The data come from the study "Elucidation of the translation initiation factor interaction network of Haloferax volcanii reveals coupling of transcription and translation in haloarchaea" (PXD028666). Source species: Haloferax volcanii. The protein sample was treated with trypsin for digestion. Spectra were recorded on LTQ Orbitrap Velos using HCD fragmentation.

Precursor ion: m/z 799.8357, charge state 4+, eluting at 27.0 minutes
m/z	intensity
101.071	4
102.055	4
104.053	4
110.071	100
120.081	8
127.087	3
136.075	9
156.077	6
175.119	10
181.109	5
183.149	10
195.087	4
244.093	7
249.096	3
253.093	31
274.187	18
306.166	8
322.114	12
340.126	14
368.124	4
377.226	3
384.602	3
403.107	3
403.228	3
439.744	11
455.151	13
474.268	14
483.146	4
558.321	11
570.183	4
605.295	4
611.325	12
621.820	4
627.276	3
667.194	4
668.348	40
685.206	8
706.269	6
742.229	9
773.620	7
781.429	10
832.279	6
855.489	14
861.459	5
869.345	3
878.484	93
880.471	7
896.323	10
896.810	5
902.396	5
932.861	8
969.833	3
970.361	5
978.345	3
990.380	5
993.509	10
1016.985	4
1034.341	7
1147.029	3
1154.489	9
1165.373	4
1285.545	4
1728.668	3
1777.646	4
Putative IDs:
1. SDHDDDGYEMPDREEFQHDPLGHAEVR | 0.99
Calculated mass: 3195.3224 Da | Error: -2.7 ppm | Explained intensity: 76% | Bond coverage: 17 of 26 | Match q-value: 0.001 | Observed mass: 3195.314 Da | Stretches of unproven order: S1-H3, Y8-E9, P11-E15, F16-H18
Peaks accounted for: 101.071 is imm. Q; 102.055 is imm. E; 104.053 is imm. M; 110.071 is imm. H; 120.081 is imm. F; 136.075 is imm. Y; 175.119 is y(1); 195.087 is int. GH; 253.093 is int. DH; 274.187 is y(2); 306.166 is y(5) 2+; 322.114 is b(3)-H2O; 340.126 is b(3); 403.107 is int. DDDG; 403.228 is y(3); 439.744 is y(8) 2+; 455.151 is b(4); 474.268 is y(4); 483.146 is int. DHDD; 570.183 is b(5); 611.325 is y(5); 627.276 is int. PDREE; 667.194 is b(6)-H2O; 668.348 is y(6); 685.206 is b(6); 742.229 is b(7); 773.620 is b(19) 3+; 781.429 is y(7); 861.459 is y(8)-NH3; 878.484 is y(8); 896.323 is b(15) 2+; 993.509 is y(9); 1034.341 is b(9); 1165.373 is b(10)